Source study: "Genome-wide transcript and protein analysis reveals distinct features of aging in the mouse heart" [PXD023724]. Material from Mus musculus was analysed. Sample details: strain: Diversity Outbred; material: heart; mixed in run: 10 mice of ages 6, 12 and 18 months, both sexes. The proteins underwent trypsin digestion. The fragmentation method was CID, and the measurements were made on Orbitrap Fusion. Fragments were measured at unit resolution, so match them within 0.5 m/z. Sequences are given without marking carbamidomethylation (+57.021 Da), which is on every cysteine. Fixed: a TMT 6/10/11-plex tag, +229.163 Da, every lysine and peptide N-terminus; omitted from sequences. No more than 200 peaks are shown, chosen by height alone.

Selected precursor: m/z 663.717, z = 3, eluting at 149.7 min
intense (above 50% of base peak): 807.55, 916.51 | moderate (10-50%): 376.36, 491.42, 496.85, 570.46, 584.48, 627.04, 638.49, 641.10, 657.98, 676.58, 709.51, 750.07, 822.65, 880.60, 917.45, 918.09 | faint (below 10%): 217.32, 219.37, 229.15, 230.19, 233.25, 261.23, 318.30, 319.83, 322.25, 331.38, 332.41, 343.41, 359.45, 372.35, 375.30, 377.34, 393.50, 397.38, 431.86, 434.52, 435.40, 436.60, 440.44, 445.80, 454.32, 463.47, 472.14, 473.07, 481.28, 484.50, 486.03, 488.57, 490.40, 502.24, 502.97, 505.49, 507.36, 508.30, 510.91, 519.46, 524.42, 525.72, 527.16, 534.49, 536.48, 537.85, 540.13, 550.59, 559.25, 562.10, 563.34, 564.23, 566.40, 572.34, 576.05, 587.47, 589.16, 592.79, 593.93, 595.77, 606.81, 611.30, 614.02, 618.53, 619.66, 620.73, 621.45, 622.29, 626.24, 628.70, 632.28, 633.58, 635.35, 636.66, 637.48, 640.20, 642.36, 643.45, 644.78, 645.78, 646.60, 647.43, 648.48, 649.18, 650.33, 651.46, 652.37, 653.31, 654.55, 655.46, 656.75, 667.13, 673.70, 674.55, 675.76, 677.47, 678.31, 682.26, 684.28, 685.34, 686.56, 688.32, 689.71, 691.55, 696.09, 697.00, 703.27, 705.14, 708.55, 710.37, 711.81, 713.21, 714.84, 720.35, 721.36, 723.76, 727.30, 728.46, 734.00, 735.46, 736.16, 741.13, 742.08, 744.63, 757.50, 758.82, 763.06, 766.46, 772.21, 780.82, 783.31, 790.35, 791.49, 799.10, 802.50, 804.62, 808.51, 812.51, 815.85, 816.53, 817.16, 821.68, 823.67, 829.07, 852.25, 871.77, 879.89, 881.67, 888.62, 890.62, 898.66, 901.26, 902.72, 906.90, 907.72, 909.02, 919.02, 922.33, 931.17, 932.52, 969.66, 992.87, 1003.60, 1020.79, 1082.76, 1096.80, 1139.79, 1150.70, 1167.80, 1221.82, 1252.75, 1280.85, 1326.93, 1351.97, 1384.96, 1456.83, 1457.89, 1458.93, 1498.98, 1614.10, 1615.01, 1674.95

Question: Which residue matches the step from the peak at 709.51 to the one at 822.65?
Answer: With a residue mass of 113.08, leucine or isoleucine (L/I) matches the gap of 113.14.

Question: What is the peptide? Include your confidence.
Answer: YNRPFIFLAFDK
Confidence: near certain, 99%

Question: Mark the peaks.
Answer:
332.41 b3(2+)
376.36 y1
377.34 y1 M+1
490.40 b2-NH3
491.42 y2
507.36 b2
510.91 b6(2+)
584.48 b7(2+)
621.45 y3-NH3
622.29 y3-NH3 M+1
638.49 y3
641.10 b8(2+)
657.98 precursor-H2O(3+)
676.58 b9(2+)
709.51 y4
710.37 y4 M+1
742.08 y10(2+)
750.07 b10(2+)
807.55 b11(2+)
822.65 y5
823.67 y5 M+1
890.62 b5-NH3
907.72 b5
969.66 y6
1020.79 b6
1150.70 b7-NH3
1167.80 b7
1280.85 b8
1326.93 y9
1351.97 b9
1498.98 b10

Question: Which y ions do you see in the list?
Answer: y1, y2, y3, y4, y5, y6, y9 and y10.

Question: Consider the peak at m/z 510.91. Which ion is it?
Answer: mz=510.91; ion=b6(2+); description=the first 6 residues (YNRPFI), charge 2+

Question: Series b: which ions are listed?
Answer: b2, b3, b5, b6, b7, b8, b9, b10 and b11.